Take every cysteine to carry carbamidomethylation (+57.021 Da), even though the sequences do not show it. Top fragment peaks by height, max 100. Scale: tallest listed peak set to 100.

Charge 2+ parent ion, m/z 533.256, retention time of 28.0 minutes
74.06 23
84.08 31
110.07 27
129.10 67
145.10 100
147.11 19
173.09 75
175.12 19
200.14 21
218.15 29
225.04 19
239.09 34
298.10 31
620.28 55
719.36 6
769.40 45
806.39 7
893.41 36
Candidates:
- TASSVGESEAK: confident
PTMs: none | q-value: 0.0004 | Taxon: Pseudomonas putida | Order taken from the database: T1-A2, G6-E9
Annotated peaks:
74.06	a1
84.08	imm K-NH3
129.10	y1-H2O
145.10	a2
147.11	y1
173.09	b2
200.14	y2-H2O
218.15	y2
620.28	y6
719.36	y7
806.39	y8
893.41	y9

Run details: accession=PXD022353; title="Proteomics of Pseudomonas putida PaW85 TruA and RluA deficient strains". The sample originates from Pseudomonas putida KT2440. Sample conditions: strain: PaW85 (KT2440 isogenic); material: whole cells; genotype: rluA deletion; medium: M9 glucose + casamino acids; time: mid-log phase. Proteins were subjected to digestion with trypsin. Instrument: LTQ Orbitrap XL.